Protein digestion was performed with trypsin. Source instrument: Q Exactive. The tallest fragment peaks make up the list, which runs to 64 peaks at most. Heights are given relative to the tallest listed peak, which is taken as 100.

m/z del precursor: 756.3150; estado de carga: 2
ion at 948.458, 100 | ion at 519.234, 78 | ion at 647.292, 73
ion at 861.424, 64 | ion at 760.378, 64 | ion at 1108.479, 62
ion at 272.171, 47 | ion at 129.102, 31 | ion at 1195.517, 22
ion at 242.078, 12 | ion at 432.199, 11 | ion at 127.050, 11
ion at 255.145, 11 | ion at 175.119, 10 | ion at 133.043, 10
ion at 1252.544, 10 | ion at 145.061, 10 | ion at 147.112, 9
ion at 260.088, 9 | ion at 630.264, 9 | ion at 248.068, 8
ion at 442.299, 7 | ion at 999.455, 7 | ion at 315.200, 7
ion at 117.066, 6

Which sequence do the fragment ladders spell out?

Precursor m/z 756.3150, charge 2+, neutral mass 1510.615 Da.

y series, C-terminal residue first, counted from water plus a proton (19.018):
y1 175.119: +156.101 = R
y2 272.171: +97.052 = P
y3 432.199: +160.028 = C(+57.02)
y4 519.234: +87.035 = S
y5 647.292: +128.058 = Q
y6 760.378: +113.086 = L/I
y7 861.424: +101.046 = T
y8 948.458: +87.034 = S
y9 1108.479: +160.021 = C(+57.02)
y10 1195.517: +87.038 = S
y11 1252.544: +57.027 = G
MH+ exceeds the last y ion by 259.08, corresponding to a gap of unknown composition

b series, N-terminal end first, starting from the mass of a proton (1.007):
b2 145.061: +144.054 = a gap that could be G + S
b3 260.088: +115.027 = D

These singly charged ions give only part of the sequence: <144.054>DGSC(+57.02)STLQSC(+57.02)PR. L stands for leucine or isoleucine, which have the same mass.

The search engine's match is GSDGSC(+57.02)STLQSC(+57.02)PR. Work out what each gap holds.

Gap 144.054 -> GS (144.053)
Total: 1510.614 Da calculated, 1510.615 Da from the precursor.

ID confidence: near certain
Marked peaks: 175.119 y1+; 272.171 y2+; 432.199 y3+; 519.234 y4+; 647.292 y5+; 760.378 y6+; 861.424 y7+; 948.458 y8+; 1108.479 y9+; 1195.517 y10+; 1252.544 y11+; 145.061 b2+; 260.088 b3+; 255.145 y2-NH3+; 630.264 y5-NH3+; 127.050 b2-H2O+; 242.078 b3-H2O+; 117.066 a2+; 248.068 int. SC(+57.02); 133.043 imm C(cam)